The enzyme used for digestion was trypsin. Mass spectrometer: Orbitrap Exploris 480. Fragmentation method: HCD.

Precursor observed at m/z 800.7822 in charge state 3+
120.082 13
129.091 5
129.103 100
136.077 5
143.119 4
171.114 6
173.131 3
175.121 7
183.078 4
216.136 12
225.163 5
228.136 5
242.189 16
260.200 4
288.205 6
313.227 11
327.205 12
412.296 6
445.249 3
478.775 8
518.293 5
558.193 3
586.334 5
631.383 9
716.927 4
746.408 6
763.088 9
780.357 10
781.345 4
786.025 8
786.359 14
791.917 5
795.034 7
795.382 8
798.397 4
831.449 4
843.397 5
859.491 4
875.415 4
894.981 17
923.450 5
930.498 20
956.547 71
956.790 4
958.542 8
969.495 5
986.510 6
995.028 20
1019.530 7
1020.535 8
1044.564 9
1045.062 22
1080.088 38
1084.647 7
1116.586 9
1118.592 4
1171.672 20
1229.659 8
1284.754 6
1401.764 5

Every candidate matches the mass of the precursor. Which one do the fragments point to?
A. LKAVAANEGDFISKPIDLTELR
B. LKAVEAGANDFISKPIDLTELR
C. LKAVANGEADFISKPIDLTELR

Choice B, LKAVEAGANDFISKPIDLTELR. b and y ions matched in the spectrum: 21 for A, 23 for B and 21 for C.

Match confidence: 99%
Ion assignments: 120.08 = immonium F, 143.12 = int. AV-28, 171.11 = int. AV, 175.12 = y1, 216.14 = int. SK, 225.16 = b2-17, 242.19 = b2, 288.21 = y2, 313.23 = b3, 412.30 = b4, 478.78 = y8^2, 518.29 = y4, 586.33 = y10^2, 631.38 = y5, 746.41 = y6, 763.09 = y21^3, 859.49 = y7, 894.98 = y16^2, 930.50 = y17^2, 956.55 = y8, 969.50 = b10, 986.51 = y18-17^2, 995.03 = y18^2, 1044.56 = y19^2, 1045.06 = y19^2 isotope, 1080.09 = y20^2, 1084.65 = y9, 1116.59 = b11, 1171.67 = y10, 1229.66 = b12, 1284.75 = y11